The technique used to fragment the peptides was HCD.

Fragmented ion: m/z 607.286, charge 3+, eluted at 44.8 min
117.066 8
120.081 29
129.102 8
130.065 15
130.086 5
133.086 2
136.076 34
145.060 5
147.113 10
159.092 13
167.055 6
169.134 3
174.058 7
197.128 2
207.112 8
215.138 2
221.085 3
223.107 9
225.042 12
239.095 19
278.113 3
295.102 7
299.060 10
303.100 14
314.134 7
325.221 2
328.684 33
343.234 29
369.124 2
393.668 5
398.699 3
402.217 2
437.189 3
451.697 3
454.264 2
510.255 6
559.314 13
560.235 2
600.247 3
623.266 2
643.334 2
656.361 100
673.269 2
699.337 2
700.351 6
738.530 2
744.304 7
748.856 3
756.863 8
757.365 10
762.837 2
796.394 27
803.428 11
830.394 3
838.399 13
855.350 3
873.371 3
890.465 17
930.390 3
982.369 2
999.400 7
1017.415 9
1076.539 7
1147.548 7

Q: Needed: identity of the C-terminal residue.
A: K, lysine.

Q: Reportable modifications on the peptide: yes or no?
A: No, nothing to report.

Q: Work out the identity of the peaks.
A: 147.113 y1, 343.234 y3, 656.361 y6, 328.684 y6(2+), 803.428 y7, 402.217 y7(2+), 890.465 y8, 1076.539 y9, 756.863 y13(2+), 838.399 y14(2+), 145.060 b2, 673.269 b6, 744.304 b7, 930.390 b8, 1017.415 b9, 129.102 y1-H2O, 130.086 y1-NH3, 325.221 y3-H2O, 454.264 y4-H2O, 999.400 b9-H2O, 117.066 a2, 169.134 internal-PV-CO, 197.128 internal-PV, 278.113 internal-YN, 314.134 internal-PSE, 437.189 internal-NNHA, 510.255 internal-PSEPV, 120.081 imm(F), 136.076 imm(Y), 159.092 imm(W), 757.365 y13(2+) iso1

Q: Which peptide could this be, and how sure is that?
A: {"GSYNNHAWSFPSEPVK": "99%"}

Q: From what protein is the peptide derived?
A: Natural cytotoxicity triggering receptor 1 (NCR1, O76036), residues 192 to 207.